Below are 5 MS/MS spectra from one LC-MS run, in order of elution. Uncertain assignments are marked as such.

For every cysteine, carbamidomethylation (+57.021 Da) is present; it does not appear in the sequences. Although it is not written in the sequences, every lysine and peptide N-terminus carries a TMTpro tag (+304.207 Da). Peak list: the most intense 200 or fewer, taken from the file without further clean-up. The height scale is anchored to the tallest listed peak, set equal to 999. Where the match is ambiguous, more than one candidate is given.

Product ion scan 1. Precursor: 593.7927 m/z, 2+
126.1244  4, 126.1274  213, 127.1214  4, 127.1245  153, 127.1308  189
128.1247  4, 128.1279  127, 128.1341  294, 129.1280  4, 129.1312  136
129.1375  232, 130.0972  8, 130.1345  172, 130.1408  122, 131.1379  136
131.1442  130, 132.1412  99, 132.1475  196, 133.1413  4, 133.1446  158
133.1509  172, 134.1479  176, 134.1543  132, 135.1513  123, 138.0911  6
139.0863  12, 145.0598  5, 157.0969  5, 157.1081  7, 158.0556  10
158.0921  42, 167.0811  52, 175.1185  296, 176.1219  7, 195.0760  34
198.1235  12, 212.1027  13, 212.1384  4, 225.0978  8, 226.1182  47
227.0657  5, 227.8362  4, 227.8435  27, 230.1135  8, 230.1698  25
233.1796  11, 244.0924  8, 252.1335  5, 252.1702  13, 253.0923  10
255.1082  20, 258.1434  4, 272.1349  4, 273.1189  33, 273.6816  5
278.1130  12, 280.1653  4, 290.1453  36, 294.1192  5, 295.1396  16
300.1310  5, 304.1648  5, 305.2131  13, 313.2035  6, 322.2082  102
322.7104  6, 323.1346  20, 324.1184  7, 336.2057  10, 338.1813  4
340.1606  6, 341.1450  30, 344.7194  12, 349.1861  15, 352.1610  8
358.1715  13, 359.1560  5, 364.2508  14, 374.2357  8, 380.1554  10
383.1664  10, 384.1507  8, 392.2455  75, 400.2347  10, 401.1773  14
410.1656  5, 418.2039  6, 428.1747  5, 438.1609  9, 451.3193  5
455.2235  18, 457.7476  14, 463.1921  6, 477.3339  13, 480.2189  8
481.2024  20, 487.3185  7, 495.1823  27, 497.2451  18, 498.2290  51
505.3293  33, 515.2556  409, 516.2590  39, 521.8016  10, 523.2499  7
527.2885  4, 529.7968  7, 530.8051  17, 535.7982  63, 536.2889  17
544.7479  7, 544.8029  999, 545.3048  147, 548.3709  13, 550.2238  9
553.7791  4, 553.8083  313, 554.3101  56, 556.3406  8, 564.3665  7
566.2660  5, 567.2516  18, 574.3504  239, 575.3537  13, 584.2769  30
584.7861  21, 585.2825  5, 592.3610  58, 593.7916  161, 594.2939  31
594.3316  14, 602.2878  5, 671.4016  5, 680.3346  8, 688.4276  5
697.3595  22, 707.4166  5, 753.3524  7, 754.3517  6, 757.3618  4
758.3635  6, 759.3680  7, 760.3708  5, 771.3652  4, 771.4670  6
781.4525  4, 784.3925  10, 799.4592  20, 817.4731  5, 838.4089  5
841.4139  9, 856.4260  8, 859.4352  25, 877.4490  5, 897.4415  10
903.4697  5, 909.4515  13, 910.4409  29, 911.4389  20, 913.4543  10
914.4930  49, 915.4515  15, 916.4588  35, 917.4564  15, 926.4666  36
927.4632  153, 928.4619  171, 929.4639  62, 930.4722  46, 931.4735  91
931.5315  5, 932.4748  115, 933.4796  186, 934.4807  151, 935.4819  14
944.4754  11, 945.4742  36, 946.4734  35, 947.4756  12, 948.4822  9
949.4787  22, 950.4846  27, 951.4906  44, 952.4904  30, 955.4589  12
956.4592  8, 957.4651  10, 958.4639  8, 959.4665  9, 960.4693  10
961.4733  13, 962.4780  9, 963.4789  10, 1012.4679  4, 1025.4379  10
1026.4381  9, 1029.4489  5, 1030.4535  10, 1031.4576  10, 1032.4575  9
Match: SLS(ph)PQDR (confidence 98%)
PTMs: phosphorylation on S3
Share of listed intensity explained: 66%
Organism: Homo sapiens
Neutral mass: 1185.571 Da
Fragment annotation: parent-H3PO4++ (544.80); y4 (515.26); y1 (175.12); reporter (128.13); b3-H3PO4 (574.35); reporter (129.14); reporter (126.13); reporter (132.15); reporter (127.13); reporter (134.15); reporter (130.13); reporter (133.15); parent++ (593.79); reporter (133.14); reporter (127.12); parent-H3PO4++ isotope (545.30); reporter (129.13); reporter (131.14); reporter (134.15); reporter (131.14); reporter (128.13); reporter (135.15); reporter (130.14); reporter (132.14); b1 (392.25); y4-NH3 (498.23); b6-H3PO4 (914.49); internal-PQ (226.12); y1-NH3 (158.09); y4 isotope (516.26); y2 (290.15); b2 (505.33); y2-NH3 (273.12); parent++ isotope (594.29); y5-H3PO4 (584.28); internal-PQD (341.15); y6-H3PO4 (697.36); parent-H2O++ (584.79); b5-H3PO4 (799.46); y4-H2O (497.25); y6-H3PO4++ (349.19); a1 (364.25); y3-NH3 (401.18); b3-H3PO4 isotope (575.35); cleaved tag (305.21); a2 (477.33); internal-PQ-CO (198.12); b5 (897.44); internal-QD (244.09); y1-H2O (157.11); y1 isotope (176.12); b2-H2O (487.32); y3 (418.20); b4-H3PO4 (671.40); parent-H2O++ isotope (585.28); reporter (127.12); y2-H2O (272.13); b6 (1012.47); reporter (128.12); reporter (126.12); reporter (129.13); reporter (133.14)

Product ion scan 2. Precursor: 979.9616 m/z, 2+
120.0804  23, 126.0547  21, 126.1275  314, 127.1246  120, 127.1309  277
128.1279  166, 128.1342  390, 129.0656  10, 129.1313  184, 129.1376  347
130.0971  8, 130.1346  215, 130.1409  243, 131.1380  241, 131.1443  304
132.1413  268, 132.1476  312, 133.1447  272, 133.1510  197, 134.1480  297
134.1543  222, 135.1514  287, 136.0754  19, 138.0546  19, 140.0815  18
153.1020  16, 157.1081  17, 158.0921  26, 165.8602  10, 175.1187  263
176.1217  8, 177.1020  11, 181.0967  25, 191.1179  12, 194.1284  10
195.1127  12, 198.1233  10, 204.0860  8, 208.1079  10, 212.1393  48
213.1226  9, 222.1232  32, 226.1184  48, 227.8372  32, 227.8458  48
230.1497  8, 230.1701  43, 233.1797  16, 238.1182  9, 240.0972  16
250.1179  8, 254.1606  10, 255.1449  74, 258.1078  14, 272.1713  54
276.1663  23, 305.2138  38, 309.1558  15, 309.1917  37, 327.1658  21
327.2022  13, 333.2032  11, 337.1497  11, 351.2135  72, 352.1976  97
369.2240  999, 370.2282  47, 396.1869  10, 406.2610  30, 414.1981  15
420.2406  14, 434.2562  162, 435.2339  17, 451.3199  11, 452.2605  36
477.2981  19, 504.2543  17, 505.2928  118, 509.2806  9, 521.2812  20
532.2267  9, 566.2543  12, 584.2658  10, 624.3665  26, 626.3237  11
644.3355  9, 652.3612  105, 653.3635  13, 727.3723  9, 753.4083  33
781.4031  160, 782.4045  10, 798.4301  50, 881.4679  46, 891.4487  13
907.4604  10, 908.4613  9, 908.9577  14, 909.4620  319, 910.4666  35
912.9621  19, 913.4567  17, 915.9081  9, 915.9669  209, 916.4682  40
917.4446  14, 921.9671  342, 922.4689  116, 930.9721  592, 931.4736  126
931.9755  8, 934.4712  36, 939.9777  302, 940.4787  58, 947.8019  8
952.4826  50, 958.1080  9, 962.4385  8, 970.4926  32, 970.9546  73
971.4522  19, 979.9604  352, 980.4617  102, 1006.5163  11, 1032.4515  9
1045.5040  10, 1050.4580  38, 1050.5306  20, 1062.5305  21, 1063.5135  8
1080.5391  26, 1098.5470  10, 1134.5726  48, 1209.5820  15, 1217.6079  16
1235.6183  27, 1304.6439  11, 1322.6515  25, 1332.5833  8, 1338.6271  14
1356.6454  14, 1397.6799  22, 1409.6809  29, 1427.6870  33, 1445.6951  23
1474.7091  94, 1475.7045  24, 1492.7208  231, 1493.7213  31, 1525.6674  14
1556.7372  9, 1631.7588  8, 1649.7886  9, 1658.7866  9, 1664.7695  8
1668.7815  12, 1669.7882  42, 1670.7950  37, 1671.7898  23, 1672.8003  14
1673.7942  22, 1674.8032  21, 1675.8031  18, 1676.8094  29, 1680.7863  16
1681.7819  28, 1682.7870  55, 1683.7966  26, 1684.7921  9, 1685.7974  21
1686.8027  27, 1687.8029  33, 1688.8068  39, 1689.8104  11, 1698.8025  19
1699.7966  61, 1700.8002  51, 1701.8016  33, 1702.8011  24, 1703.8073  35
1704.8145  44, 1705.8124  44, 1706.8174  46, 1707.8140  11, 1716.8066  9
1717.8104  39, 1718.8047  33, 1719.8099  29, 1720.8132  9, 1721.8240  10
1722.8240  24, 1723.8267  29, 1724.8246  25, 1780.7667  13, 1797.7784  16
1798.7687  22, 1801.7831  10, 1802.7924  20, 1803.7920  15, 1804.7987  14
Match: EAFEQPQTSST(ph)PPR (confidence 98%)
PTMs: phosphorylation on T11
Share of listed intensity explained: 74%
Organism: Homo sapiens
Neutral mass: 1957.909 Da
Fragment annotation: y3 (369.22); parent-H3PO4++ (930.97); reporter (128.13); parent++ (979.96); reporter (129.14); b5 (909.46); reporter (126.13); reporter (132.15); reporter (131.14); reporter (134.15); reporter (135.15); reporter (127.13); reporter (133.14); reporter (132.14); y1 (175.12); reporter (130.14); reporter (131.14); b11-H3PO4 (1492.72); reporter (134.15); reporter (130.13); reporter (133.15); reporter (129.13); reporter (128.13); b1 (434.26); b4 (781.40); parent-H3PO4++ isotope (931.47); reporter (127.12); b2 (505.29); b3 (652.36); parent++ isotope (980.46); y3-NH3 (352.20); y2-NH3 (255.14); parent-H2O++ (970.95); y3-H2O (351.21); y2 (272.17); y9-H3PO4 (952.48); internal-QP (226.12); b7 (1134.57); y3 isotope (370.23); a5 (881.47); cleaved tag (305.21); y9 (1050.46); y4-H3PO4 (452.26); b5 isotope (910.47); a4 (753.41); y13-H3PO4 (1427.69); b11-H3PO4 isotope (1493.72); a1 (406.26); b10 (1409.68); b8 (1235.62); a3 (624.37); y1-NH3 (158.09); y10-H3PO4 (1080.54); b9 (1322.65); immonium F (120.08); internal-PQT (327.17); parent-H2O++ isotope (971.45); a2 (477.30); y1-H2O (157.11); b8-H2O (1217.61); internal-EQ-H2O (240.10); y11-H3PO4 (1209.58); internal-PQTS (414.20); internal-PQT-H2O (309.16); y13 (1525.67); y12-H3PO4 (1356.65); internal-EQ (258.11); b5-H2O (891.45); b3 isotope (653.36); internal-PP (195.11); b6 (1006.52); b9-H2O (1304.64); y6-H3PO4 (626.32); b4 isotope (782.40); internal-QP-CO (198.12); y2-H2O (254.16); y7-H3PO4 (727.37); y4-H2O (532.23); y9-H2O (1032.45); y1 isotope (176.12); parent-H3PO4++ 2nd isotope (931.98)

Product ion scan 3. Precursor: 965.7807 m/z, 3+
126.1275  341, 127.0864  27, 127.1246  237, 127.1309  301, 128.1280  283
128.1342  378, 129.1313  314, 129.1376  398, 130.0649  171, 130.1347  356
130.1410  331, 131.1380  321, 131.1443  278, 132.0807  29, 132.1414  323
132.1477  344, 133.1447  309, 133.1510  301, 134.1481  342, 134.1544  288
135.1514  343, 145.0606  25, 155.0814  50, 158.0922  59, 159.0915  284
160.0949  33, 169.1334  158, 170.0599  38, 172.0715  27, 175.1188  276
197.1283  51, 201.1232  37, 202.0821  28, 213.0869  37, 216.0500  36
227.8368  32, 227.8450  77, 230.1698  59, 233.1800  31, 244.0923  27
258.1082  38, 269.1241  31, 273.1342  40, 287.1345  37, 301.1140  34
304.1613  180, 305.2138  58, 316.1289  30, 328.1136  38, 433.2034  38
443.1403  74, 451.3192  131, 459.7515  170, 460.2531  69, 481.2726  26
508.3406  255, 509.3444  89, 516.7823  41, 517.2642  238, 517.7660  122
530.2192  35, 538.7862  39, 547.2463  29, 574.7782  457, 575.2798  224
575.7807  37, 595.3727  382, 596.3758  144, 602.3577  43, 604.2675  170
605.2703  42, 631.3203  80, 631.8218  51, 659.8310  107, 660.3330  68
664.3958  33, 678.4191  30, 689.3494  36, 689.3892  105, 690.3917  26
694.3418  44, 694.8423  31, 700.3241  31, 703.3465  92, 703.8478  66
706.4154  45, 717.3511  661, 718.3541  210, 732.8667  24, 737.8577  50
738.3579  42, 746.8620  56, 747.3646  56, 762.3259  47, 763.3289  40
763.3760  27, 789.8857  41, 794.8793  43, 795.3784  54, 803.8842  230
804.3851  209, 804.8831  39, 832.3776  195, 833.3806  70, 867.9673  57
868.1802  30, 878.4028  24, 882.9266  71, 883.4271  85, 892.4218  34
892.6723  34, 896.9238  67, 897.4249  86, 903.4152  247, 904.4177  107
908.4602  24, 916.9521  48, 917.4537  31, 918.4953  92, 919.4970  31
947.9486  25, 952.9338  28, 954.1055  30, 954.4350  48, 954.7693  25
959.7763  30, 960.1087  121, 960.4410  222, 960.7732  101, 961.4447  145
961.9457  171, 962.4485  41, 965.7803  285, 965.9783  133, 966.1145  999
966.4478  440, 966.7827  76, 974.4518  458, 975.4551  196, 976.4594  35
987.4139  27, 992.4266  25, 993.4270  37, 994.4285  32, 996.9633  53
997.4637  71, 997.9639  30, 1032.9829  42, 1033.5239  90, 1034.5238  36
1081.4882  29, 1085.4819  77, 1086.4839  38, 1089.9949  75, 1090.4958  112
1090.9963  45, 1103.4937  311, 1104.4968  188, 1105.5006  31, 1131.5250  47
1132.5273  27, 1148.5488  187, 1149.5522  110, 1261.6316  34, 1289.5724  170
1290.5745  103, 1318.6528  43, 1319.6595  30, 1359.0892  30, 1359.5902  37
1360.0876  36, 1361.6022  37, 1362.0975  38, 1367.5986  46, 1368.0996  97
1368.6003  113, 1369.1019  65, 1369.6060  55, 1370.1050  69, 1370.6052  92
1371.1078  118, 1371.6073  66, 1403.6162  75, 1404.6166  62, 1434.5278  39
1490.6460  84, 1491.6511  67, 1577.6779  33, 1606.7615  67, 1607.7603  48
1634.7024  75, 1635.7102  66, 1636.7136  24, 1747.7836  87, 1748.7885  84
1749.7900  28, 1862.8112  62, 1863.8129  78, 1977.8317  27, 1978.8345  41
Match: RSASPDDDLGSSNWEAADLGNEER (confidence 99%)
PTMs: only the fixed ones
Share of listed intensity explained: 74%
Organism: Homo sapiens
Neutral mass: 2894.320 Da
Fragment annotation: y6 (717.35); y9 (974.45); b8++ (574.78); reporter (129.14); reporter (128.13); reporter (130.13); reporter (132.15); reporter (135.15); reporter (134.15); reporter (126.13); reporter (130.14); reporter (132.14); reporter (131.14); reporter (129.13); y10 (1103.49); reporter (133.14); reporter (127.13); reporter (133.15); reporter (134.15); parent+++ (965.78); immonium W (159.09); reporter (128.13); reporter (131.14); y1 (175.12); y8 (903.42); b7++ (517.26); reporter (127.12); b13++ (803.88); b8++ isotope (575.28); parent-NH3+++ isotope (960.44); y6 isotope (718.35); b13++ isotope (804.39); y9 isotope (975.46); y7 (832.38); y10 isotope (1104.50); b8 (1148.55); y2 (304.16); y5 (604.27); y11 (1289.57); b6++ (459.75); b7++ isotope (517.77); parent-NH3+++ (960.11); b18++ isotope (1090.50); b8 isotope (1149.55); b10++ (659.83); y8 isotope (904.42); b4-NH3 (689.39); y11 isotope (1290.57); parent-NH3+++ 2nd isotope (960.77); b6 (918.50); b11++ (703.35); b7 (1033.52); y16 (1747.78); b14++ isotope (897.42); y16 isotope (1748.79); y13 (1490.65); b9++ (631.32); y17 isotope (1863.81); y10-H2O (1085.48); y12 (1403.62); y15 (1634.70); b18++ (1089.99); internal-PDDD (443.14); b16++ isotope (997.46); y7 isotope (833.38); b6++ isotope (460.25); b10++ isotope (660.33); b13 (1606.76); b14++ (896.92); y13 isotope (1491.65); y15 isotope (1635.71); b11++ isotope (703.85); y17 (1862.81); y12 isotope (1404.62); y1-NH3 (158.09); cleaved tag (305.21); b12++ isotope (747.36); b12++ (746.86); b13-NH3++ (795.38); b16++ (996.96); b9++ isotope (631.82); b12-H2O++ (737.86); b13 isotope (1607.76); b8-NH3 (1131.53); b18++ 2nd isotope (1091.00); b4 (706.42); b11-H2O++ (694.34); b3-NH3 (602.36); b13-H2O++ (794.88); b10 (1318.65); y5 isotope (605.27); b12-H2O++ isotope (738.36); y18 isotope (1978.83); b13++ 2nd isotope (804.88); y3 (433.20); y10-H2O isotope (1086.48); internal-PDD (328.11); internal-AAD (258.11); internal-PD (213.09); y2-NH3 (287.13); b8++ 2nd isotope (575.78); b7 isotope (1034.52); y4-NH3 (530.22); y9 2nd isotope (976.46); internal-GNE (301.11); b9 (1261.63); immonium W isotope (160.09); y14 (1577.68); b11-H2O++ isotope (694.84); y10 2nd isotope (1105.50); y6-NH3 (700.32); b6 isotope (919.50); a4 (678.42); b16++ 2nd isotope (997.96); b10 isotope (1319.66); parent-H2O+++ (959.78); internal-WE (316.13); y4 (547.25); b18-NH3++ (1081.49); internal-SN (202.08); b15-NH3++ (952.93); y16 2nd isotope (1749.79); b8-NH3 isotope (1132.53); internal-NE (244.09); y18 (1977.83); internal-GN (172.07); b4-NH3 isotope (690.39); internal-GS (145.06); y15 2nd isotope (1636.71)

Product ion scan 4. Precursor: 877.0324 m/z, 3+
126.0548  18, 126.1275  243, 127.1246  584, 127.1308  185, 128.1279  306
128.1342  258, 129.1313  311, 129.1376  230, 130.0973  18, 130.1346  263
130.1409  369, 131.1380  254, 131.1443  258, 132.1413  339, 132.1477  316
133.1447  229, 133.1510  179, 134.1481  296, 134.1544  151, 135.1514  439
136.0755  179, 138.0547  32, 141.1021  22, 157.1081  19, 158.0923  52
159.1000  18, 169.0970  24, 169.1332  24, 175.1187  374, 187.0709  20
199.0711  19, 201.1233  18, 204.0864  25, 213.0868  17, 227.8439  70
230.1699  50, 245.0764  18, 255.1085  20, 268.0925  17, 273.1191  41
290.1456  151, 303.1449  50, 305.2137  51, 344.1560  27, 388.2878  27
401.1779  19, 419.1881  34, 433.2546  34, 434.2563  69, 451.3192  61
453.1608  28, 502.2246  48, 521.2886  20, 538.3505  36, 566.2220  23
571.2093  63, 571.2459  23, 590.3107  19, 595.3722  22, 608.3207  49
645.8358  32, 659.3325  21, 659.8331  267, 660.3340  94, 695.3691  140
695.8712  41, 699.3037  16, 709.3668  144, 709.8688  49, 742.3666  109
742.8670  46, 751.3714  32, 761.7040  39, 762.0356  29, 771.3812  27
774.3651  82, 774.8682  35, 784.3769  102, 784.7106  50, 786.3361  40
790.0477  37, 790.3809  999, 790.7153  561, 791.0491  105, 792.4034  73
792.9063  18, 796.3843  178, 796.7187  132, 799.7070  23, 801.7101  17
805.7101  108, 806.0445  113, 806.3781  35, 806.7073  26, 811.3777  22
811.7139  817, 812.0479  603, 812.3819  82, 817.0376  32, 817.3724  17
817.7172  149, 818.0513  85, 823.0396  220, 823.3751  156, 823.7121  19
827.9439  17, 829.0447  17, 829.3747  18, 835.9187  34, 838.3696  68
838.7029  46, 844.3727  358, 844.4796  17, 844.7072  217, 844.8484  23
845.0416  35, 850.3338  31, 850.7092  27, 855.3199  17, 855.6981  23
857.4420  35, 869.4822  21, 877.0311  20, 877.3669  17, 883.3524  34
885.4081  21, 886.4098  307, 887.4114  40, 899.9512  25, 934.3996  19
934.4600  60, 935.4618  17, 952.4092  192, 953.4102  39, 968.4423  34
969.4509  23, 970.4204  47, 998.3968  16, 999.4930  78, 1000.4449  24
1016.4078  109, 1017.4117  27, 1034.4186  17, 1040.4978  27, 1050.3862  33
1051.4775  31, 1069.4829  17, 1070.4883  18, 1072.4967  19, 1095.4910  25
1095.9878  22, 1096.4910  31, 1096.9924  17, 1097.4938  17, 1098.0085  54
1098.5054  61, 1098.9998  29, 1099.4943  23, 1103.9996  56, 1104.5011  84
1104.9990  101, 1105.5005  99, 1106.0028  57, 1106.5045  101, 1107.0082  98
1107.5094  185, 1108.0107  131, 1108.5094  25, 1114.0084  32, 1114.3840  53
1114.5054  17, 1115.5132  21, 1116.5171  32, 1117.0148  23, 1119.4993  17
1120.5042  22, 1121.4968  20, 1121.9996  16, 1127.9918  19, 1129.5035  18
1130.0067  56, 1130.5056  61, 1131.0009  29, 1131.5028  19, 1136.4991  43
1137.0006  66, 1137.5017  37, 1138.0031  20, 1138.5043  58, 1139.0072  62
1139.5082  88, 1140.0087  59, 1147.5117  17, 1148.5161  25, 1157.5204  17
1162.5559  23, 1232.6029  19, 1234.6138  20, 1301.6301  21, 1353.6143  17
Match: ESSYDIYRVPS(ph)SQS(ph)M(ox)EDR (confidence 90%); alternatively ESSYDIYRVPS(ph)S(ph)QSM(ox)EDR (confidence 5%)
Localization is not certain.
PTMs: phosphorylation on S11, phosphorylation on S14 and oxidation on M15
Share of listed intensity explained: 47%
Organism: Homo sapiens
Neutral mass: 2628.075 Da
Fragment annotation (top candidate): reporter (127.12); reporter (135.15); y1 (175.12); reporter (130.14); parent-H3PO4+++ (844.37); reporter (132.14); reporter (132.15); reporter (129.13); b5 (886.41); reporter (128.13); reporter (134.15); b8++ (659.83); reporter (130.13); reporter (128.13); reporter (131.14); reporter (131.14); reporter (126.13); reporter (129.14); reporter (133.14); parent-H3PO4+++ isotope (844.71); reporter (127.13); reporter (133.15); immonium Y (136.08); reporter (134.15); y2 (290.15); b9++ (709.37); b8++ isotope (660.33); b6 (999.49); b11-H3PO4++ (792.40); b1 (434.26); y9-H3PO4 (1114.38); y1-NH3 (158.09); cleaved tag (305.21); b9++ isotope (709.87); b3 (608.32); y4-CH4SO (502.22); y2-NH3 (273.12); b5 isotope (887.41); parent-H3PO4+++ 2nd isotope (845.04); internal-IYR (433.25); y3 (419.19); b12-H3PO4++ (835.92); y7-H3PO4 (850.33); internal-SSYD (453.16); b4 (771.38); b13-H3PO4++ (899.95); b7 (1162.56); parent-CH4SO+++ (855.70); y4 (566.22); b8-NH3 (1301.63); parent+++ (877.03); b2 (521.29); y1-H2O (157.11); y3-H2O (401.18); b3-H2O (590.31); b11-H3PO4++ isotope (792.91); parent+++ isotope (877.37)

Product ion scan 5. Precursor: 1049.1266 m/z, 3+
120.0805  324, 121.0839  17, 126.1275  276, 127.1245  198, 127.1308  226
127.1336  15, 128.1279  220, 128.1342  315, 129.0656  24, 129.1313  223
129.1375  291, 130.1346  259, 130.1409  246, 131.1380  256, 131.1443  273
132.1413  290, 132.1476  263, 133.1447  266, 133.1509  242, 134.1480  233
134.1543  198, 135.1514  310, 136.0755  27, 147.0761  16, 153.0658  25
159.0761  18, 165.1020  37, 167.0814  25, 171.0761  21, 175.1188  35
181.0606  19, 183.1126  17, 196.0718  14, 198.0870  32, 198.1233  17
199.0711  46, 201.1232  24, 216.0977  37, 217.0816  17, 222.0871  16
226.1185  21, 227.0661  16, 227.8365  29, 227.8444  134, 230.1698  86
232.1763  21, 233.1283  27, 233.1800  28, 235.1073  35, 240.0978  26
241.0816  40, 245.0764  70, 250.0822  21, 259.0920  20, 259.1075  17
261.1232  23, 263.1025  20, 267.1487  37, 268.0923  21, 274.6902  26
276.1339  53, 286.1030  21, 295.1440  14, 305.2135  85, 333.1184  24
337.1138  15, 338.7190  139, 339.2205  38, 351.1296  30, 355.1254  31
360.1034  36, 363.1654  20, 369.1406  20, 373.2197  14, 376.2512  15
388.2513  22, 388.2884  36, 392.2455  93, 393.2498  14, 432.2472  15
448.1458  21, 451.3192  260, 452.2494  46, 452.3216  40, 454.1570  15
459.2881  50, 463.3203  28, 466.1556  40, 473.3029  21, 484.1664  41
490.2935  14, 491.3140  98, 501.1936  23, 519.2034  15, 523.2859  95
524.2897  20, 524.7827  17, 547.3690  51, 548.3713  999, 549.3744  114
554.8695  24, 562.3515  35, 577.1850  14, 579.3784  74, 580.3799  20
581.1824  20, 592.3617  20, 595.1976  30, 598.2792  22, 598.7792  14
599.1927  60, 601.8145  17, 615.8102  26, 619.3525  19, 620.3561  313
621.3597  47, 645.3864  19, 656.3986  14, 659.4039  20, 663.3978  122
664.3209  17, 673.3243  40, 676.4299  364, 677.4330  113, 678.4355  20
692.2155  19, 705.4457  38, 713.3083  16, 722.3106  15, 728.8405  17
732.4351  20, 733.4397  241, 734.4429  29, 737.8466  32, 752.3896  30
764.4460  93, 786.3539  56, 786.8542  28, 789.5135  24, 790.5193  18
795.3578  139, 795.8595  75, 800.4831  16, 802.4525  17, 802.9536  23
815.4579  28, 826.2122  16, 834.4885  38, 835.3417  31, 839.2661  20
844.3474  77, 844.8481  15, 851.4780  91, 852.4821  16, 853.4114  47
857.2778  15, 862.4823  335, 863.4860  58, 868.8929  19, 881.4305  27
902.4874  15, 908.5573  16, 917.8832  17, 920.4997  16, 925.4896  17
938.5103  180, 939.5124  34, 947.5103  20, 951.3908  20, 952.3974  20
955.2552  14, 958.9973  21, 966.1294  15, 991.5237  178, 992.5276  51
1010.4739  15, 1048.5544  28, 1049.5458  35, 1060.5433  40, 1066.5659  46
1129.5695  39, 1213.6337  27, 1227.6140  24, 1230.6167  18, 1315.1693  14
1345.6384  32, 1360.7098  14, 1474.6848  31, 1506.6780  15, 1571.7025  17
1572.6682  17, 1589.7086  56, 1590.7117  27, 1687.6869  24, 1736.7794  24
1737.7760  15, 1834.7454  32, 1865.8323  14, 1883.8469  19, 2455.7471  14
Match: SVELEES(ph)S(ph)TDEDFFQSSTDPK (confidence 50%); alternatively SVELEES(ph)ST(ph)DEDFFQSSTDPK (confidence 35%); alternatively SVELEESS(ph)T(ph)DEDFFQSSTDPK (confidence 15%)
Localization is not certain.
Organism: Homo sapiens
Neutral mass: 3144.358 Da
Fragment annotation (top candidate): y2 (548.37); b5 (862.48); immonium F (120.08); reporter (128.13); b3 (620.36); reporter (135.15); reporter (129.14); reporter (132.14); reporter (126.13); reporter (131.14); reporter (133.14); reporter (132.15); y1 (451.32); reporter (130.13); reporter (131.14); reporter (130.14); reporter (133.15); b4 (733.44); reporter (134.15); reporter (127.13); reporter (129.13); reporter (128.13); reporter (134.15); reporter (127.12); y6 (938.51); b6 (991.52); y3 (663.40); y2 isotope (549.37); b2 (491.31); b1 (392.25); y4 (764.45); y5 (851.48); cleaved tag (305.21); internal-DE (245.08); b5 isotope (863.49); internal-FQ (276.13); b6 isotope (992.53); b3 isotope (621.36); y7 (1066.57); internal-TD-H2O (199.07); y1 isotope (452.32); b7-H3PO4 (1060.54); internal-EE-H2O (241.08); a5 (834.49); a4 (705.45); internal-FF-CO (267.15); internal-QS (216.10); internal-DED (360.10); internal-DF-CO (235.11); y6 isotope (939.51); b13-H3PO4 (1834.75); internal-QS-H2O (198.09); b4 isotope (734.44); a2 (463.32); y8 (1213.63); y2++ (274.69); b12-H3PO4 (1687.69); b2-H2O (473.30); a3 (592.36); internal-EE (259.09); internal-DF (263.10); internal-FQS (363.17); y3-H2O (645.39); internal-TD (217.08); y7-H2O++ (524.78); immonium F isotope (121.08); b11-H3PO4 (1572.67); internal-DE-H2O (227.07); y6-H2O (920.50); y5 isotope (852.48); reporter (127.13); b1 isotope (393.25); internal-FF (295.14); y9 (1360.71)

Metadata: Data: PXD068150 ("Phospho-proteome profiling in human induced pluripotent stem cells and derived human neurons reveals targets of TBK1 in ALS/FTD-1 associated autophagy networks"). Sample from Homo sapiens. The study identifies TBK1 phosphorylation targets linked to ALS/FTD by comparing isogenic induced pluripotent stem cell lines with different TBK1 genotypes, both as proliferating stem cells and as induced excitatory neurons. Samples were multiplexed with TMTpro 18-plex labels and analysed by phosphoproteomics normalised to protein abundance. Sample conditions: method: TMTpro 18-plex, Orbitrap HCD MS2. Digestion of the proteins employed trypsin. Precursor fragmentation: HCD.